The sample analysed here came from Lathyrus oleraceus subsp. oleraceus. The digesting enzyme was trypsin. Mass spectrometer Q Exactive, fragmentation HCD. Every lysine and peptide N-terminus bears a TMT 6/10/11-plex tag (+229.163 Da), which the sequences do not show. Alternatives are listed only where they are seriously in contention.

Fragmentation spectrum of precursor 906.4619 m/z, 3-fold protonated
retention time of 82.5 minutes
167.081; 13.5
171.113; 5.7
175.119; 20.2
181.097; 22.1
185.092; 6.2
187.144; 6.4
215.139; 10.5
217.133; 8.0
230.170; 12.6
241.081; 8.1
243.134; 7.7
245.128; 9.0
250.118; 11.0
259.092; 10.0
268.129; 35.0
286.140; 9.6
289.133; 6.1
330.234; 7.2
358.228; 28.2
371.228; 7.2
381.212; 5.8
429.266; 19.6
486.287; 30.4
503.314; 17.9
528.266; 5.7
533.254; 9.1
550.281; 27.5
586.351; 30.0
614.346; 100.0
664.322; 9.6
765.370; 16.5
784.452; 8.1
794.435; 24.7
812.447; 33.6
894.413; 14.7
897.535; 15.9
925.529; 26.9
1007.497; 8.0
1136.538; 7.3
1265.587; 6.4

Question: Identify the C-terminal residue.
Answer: Arginine, written R.

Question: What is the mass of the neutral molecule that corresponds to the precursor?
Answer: Evaluating 3 × (m/z − 1.00728) gives 2716.364 Da.

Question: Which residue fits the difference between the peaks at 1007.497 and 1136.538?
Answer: gap=129.041; residue=glutamate (E); residue mass=129.043

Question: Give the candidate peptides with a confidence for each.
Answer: QAGQPTIPSTIEEELETNPFMR [99%]

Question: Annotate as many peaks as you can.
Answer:
- y1 +R, 175.119
- y4 +PFM, 550.281
- y5 +N, 664.322
- y6 +T, 765.370
- y7 +E, 894.413
- y8 +L, 1007.497
- y9 +E, 1136.538
- y10 +E, 1265.587
- b1 +Q, 358.228
- b2 +A, 429.266
- b3 +G, 486.287
- b4 +Q, 614.346
- b6 +PT, 812.447
- b7 +I, 925.529
- y2-NH3, 289.133
- y4-NH3, 533.254
- b6-H2O, 794.435
- a1, 330.234
- a4, 586.351
- a6, 784.452
- a7, 897.535
- int PS-H2O, 167.081
- int PS, 185.092
- int TI-CO, 187.144
- int TI, 215.139
- int PF-CO, 217.133
- int EE-H2O, 241.081
- int IE, 243.134
- int PF, 245.128
- int EE, 259.092
- int PST-H2O, 268.129
- int PST, 286.140
- int PSTIE, 528.266
- cleaved tag, 230.170